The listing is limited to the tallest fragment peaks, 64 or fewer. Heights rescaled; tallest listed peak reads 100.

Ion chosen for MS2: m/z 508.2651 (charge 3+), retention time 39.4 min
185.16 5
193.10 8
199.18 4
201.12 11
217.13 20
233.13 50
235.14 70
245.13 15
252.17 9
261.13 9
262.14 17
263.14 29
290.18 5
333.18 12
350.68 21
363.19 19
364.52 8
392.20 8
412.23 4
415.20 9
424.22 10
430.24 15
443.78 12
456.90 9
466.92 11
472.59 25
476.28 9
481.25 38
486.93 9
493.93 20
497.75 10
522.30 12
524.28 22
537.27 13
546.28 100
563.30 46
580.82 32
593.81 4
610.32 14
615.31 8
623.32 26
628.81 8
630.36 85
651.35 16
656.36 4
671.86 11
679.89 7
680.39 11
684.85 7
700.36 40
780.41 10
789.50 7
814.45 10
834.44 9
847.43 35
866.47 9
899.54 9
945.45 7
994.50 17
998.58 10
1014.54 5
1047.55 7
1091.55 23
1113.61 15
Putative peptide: (+43.01)-M(+15.99)IKPFFHSLSEK
Reliability: 0.98
Molecular formula: C70H107N17O19S | Theoretical neutral mass: 1521.7650 Da | Mass error: +5.6 ppm | Cleavages seen: 8 of 11 | Protein match: Thioredoxin (TXN, P10599) | Taxon: Homo sapiens | Precursor neutral mass: 1521.773 Da | Order not shown by the fragments: M1-I2, S10-K12
Identified fragments: y6^2+ at 350.68; y3 at 363.19; y9^3+ at 364.52; internal-PFF at 392.20; b3-NH3 at 415.20; y7^2+ at 424.22; y4 at 476.28; prec-CH4SO^3+ at 486.93; y8^2+ at 497.75; y9-H2O^2+ at 537.27; y9^2+ at 546.28; y5 at 563.30; y10^2+ at 610.32; b10-H2O^2+ at 615.31; y6 at 700.36; y7 at 847.43; y8 at 994.50; y9 at 1091.55

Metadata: The sample analysed here came from Homo sapiens. The proteins had been digested by trypsin. Fragment ions were generated by HCD.